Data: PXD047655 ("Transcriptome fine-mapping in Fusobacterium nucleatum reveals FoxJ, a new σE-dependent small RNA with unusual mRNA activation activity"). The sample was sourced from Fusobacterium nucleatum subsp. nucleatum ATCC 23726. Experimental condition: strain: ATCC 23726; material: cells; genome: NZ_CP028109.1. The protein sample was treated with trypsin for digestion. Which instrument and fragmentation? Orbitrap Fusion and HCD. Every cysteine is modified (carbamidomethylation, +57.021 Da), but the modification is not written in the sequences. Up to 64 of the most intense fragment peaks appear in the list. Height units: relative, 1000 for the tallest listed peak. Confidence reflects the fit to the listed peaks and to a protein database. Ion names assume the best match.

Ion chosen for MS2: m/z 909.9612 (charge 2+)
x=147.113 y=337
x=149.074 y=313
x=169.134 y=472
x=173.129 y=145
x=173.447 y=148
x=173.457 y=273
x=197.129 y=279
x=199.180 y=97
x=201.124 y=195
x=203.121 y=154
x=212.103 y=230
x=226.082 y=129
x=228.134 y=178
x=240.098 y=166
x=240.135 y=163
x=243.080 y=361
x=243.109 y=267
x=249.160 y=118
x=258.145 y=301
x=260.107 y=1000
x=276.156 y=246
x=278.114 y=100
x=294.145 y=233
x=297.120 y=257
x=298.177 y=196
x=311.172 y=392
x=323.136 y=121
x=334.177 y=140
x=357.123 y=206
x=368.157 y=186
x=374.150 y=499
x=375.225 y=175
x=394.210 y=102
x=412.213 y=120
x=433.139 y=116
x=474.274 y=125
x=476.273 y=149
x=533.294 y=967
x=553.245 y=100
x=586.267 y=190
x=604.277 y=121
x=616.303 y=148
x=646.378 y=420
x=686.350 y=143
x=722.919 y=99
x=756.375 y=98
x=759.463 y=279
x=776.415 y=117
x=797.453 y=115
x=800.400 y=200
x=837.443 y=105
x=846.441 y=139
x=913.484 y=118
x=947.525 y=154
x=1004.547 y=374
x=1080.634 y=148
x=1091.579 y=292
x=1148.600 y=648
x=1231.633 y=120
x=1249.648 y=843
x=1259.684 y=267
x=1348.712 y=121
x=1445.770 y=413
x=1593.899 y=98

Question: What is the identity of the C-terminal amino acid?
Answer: Lysine (K)

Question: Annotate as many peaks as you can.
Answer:
260.107  b2
533.294  y5
1249.648  y13
1148.600  y12
374.150  b3
169.134  PV-CO internal
646.378  y6
1445.770  y15
311.172  NPV internal
1004.547  y10
243.080  b2-NH3
147.113  y1
258.145  y2-H2O
1091.579  y11
197.129  PV internal
759.463  y7
243.109  QN internal
276.156  y2
212.103  NP internal
357.123  b3-NH3
298.177  PVT internal
201.124  VT internal
375.225  y3
947.525  y9
476.273  y4
173.129  VT-CO internal
1348.712  y14
1231.633  y13-H2O
553.245  b5-NH3

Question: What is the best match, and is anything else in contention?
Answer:
#1 MQNPVTGSGGMLIGTVEK, very strong